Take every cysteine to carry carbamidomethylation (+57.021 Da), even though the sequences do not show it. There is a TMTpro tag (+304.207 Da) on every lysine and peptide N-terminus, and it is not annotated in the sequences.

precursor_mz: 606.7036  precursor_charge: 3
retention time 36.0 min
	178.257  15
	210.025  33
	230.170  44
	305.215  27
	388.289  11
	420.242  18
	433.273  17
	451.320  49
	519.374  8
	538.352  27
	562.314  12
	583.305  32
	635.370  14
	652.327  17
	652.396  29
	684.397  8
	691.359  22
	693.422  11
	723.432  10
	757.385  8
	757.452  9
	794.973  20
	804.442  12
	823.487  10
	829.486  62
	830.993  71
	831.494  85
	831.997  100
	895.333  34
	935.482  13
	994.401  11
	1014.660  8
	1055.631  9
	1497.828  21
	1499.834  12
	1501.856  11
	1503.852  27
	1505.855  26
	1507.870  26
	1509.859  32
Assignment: QEEIMKK
P(correct): 99%
Mods: only the fixed ones
Calculated mass: 1817.0902 Da
Precursor mass error: -0.7 ppm
Explained intensity: 18%
Cleavages seen: 6 of 6
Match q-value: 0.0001
Precursor neutral mass: 1817.089 Da
Stretches of unproven order: none
Marked peaks: 305.215 = intact tag; 433.273 = b1; 451.320 = y1; 562.314 = b2; 684.397 = b6 2+; 691.359 = b3; 693.422 = y6 2+; 804.442 = b4; 935.482 = b5; 1014.660 = y3

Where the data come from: The sample was taken from Mus musculus. Sample conditions: material: heart. The peptides result from digestion with trypsin. Acquired on Orbitrap Fusion Lumos with HCD.